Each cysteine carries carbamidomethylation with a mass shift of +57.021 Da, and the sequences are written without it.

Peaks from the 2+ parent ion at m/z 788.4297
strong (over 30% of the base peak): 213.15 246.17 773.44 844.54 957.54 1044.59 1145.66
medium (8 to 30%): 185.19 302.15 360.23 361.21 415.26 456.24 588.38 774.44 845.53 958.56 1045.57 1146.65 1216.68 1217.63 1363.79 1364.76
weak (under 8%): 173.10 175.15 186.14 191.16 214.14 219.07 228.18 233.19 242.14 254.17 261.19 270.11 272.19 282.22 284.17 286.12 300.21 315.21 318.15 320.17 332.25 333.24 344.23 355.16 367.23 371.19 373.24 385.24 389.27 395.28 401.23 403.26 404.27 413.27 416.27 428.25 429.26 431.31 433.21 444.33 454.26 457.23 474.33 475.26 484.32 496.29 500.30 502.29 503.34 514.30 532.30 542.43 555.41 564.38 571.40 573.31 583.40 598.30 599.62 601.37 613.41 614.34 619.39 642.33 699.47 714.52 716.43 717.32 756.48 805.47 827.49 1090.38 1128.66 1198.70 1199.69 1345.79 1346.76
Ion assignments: 844.54 y8 | 773.44 y7 | 1145.66 y11 | 1044.59 y10 | 213.15 b2 | 246.17 y2 | 957.54 y9 | 185.19 a2 | 1216.68 y12 | 845.53 y8 M+1 | 1363.79 y13 | 1146.65 y11 M+1 | 1045.57 y10 M+1 | 360.23 b3 | 774.44 y7 M+1 | 456.24 y4-H2O | 1217.63 y12 M+1 | 1364.76 y13 M+1 | 958.56 y9 M+1 | 588.38 y5 | 361.21 y3 | 716.43 y6 | 431.31 b4 | 175.15 y1 | 601.37 b6-H2O | 332.25 a3 | 756.48 y7-NH3 | 474.33 y4 | 514.30 b5-H2O | 403.26 a4 | 344.23 y3-NH3 | 1345.79 y13-H2O | 827.49 y8-NH3 | 228.18 y2-H2O | 1128.66 y11-NH3 | 714.52 b7-H2O | 699.47 y6-NH3 | 717.32 y6 M+1 | 532.30 b5 | 619.39 b6 | 413.27 b4-H2O | 571.40 y5-NH3
Candidate: VLFATSIAGQNLDAR
Certainty: 99%
Modifications: none | Calculated mass: 1574.8417 Da | Mass error: +2.0 ppm | Backbone bonds with an ion: 13 of 14 | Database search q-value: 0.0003 | Source protein: RNA-editing substrate-binding complex 6 protein domain-containing protein (Tb05.26K5.120, Q57ZX7) | Position in protein: 93-107 | Species: Trypanosoma brucei

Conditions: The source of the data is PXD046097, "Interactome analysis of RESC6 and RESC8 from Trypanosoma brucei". The sample was sourced from Trypanosoma brucei. Experimental condition: strain: procyclic form 29-13; material: mitochondrial extract; extract: streptavidin pulldown of biotinylated proteins; genotype: RESC6-TurboID, RESC14 RNAi. Proteolysis was carried out with trypsin. How were the spectra acquired? On Orbitrap Fusion Lumos, using HCD. Fragment masses are of low resolution, good to about 0.5 m/z.